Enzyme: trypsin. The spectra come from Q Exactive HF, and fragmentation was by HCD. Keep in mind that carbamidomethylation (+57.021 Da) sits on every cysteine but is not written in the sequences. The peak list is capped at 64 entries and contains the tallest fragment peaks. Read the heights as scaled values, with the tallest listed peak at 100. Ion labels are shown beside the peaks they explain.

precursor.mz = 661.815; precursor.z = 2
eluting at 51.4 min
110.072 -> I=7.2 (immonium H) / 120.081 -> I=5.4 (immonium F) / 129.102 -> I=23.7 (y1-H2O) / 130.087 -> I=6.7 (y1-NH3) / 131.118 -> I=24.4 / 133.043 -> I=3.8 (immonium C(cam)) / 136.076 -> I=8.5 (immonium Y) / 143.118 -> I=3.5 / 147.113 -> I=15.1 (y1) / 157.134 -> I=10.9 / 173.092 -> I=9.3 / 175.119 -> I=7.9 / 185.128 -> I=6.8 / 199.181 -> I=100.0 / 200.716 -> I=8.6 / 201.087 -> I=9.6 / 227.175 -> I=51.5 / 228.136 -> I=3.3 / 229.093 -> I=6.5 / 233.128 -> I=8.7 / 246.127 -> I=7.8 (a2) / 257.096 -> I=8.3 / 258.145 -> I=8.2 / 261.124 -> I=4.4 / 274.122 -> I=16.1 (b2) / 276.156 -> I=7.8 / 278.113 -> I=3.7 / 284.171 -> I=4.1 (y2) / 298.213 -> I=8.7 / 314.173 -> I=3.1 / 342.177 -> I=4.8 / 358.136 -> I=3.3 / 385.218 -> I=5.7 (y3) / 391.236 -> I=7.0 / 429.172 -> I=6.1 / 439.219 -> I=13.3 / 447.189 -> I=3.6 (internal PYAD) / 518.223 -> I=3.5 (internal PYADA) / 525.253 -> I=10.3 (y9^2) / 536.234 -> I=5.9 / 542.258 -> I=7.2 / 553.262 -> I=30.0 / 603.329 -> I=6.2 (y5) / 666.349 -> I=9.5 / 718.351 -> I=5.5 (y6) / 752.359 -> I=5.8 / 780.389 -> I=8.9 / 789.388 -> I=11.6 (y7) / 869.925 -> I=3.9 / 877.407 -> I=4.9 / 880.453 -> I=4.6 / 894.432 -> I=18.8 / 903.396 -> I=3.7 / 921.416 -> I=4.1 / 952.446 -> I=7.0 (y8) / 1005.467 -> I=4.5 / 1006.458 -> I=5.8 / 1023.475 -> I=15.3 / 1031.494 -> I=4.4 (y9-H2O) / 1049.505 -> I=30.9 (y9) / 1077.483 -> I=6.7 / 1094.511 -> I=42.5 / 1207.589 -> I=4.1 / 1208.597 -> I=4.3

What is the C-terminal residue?
K, lysine.

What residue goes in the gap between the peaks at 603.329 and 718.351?
They sit 115.022 apart, and that matches aspartate (D) (residue mass 115.027).

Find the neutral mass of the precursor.
First m/z − 1.00728, then × 2: 1321.615 Da.

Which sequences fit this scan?
1. ICPYADAFTHK | 99%
Probably co-isolated: LLAENNINYEK, 2+, precursor 660.84. Ions: 227.175 (b2) | 276.156 (y2) | 298.213 (b3) | 439.219 (y3) | 553.262 (y4) | 666.349 (y5) | 780.389 (y6) | 894.432 (y7) | 1023.475 (y8) | 1094.511 (y9) | 1207.589 (y10)